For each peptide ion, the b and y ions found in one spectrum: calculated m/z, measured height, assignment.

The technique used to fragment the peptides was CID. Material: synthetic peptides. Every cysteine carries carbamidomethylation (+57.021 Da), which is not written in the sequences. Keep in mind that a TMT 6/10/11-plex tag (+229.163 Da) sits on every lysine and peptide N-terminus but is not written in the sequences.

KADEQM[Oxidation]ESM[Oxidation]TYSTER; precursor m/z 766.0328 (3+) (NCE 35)
mz:387.250 ab:100 <b3++>
mz:452.197 ab:20 <y7++>
mz:515.800 ab:20 <b5++>
mz:1061.490 ab:20 <b14++>

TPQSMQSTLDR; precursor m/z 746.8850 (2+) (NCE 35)
mz:331.218 ab:33 <b1>
mz:403.230 ab:1 <y3>
mz:504.278 ab:2 <y4>
mz:556.329 ab:7 <b3>
mz:581.780 ab:9 <y10++>
mz:591.310 ab:5 <y5>
mz:643.361 ab:8 <b4>
mz:719.368 ab:4 <y6>
mz:774.402 ab:7 <b5>
mz:850.409 ab:5 <y7>
mz:902.460 ab:11 <b6>
mz:937.441 ab:11 <y8>
mz:989.492 ab:6 <b7>
mz:1065.499 ab:4 <y9>
mz:1090.540 ab:5 <b8>
mz:1162.552 ab:100 <y10>
mz:1203.624 ab:4 <b9>
mz:1318.651 ab:34 <b10>

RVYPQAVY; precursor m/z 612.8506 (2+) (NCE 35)
mz:182.081 ab:2 <y1>
mz:281.150 ab:4 <y2>
mz:373.232 ab:3 <b4++>
mz:386.271 ab:3 <b1>
mz:437.261 ab:36 <b5++>
mz:472.779 ab:75 <b6++>
mz:485.340 ab:3 <b2>
mz:522.314 ab:100 <b7++>
mz:577.298 ab:8 <y5>
mz:648.403 ab:14 <b3>
mz:740.361 ab:2 <y6>
mz:873.514 ab:7 <b5>
mz:944.552 ab:23 <b6>
mz:1043.620 ab:5 <b7>